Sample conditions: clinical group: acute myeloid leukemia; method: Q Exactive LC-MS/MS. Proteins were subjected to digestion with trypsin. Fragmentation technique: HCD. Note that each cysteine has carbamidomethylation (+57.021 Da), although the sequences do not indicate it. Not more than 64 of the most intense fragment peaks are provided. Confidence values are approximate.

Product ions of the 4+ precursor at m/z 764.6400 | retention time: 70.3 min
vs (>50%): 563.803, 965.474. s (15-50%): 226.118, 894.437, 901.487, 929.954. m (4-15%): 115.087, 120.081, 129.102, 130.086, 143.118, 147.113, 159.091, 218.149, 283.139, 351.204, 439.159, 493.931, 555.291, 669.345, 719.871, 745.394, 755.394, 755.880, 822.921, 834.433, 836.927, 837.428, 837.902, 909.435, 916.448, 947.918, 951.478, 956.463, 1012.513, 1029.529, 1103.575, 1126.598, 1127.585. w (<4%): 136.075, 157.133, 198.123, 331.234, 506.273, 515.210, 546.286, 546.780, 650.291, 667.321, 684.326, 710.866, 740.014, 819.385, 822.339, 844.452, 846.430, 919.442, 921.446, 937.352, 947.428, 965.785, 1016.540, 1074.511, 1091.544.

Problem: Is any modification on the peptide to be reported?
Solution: The answer is no.

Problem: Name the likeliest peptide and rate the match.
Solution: ALENRVGIYSPHTAYDAAPQGVNNWLAK - 99%

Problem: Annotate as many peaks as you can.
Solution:
563.80 → y10(2+)
965.47 → b18(2+)
929.95 → b17(2+)
894.44 → b16(2+)
901.49 → y8
226.12 → int PQ
755.39 → b14(2+)
555.29 → y10-NH3(2+)
1126.60 → y10
129.10 → y1-H2O
745.39 → y6
218.15 → y2
837.43 → b15(2+)+i
147.11 → y1
836.93 → b15(2+)
719.87 → b13(2+)
669.35 → b12(2+)
956.46 → b18-H2O(2+)
130.09 → y1-NH3
1029.53 → y9
159.09 → imm W
1103.58 → b10
283.14 → int PQG
1012.51 → y9-NH3
198.12 → int PQ-CO
921.45 → b17-NH3(2+)
1016.54 → b9
919.44 → y17-H2O(2+)
136.08 → imm Y
844.45 → y7
331.23 → y3
710.87 → b13-H2O(2+)
157.13 → a2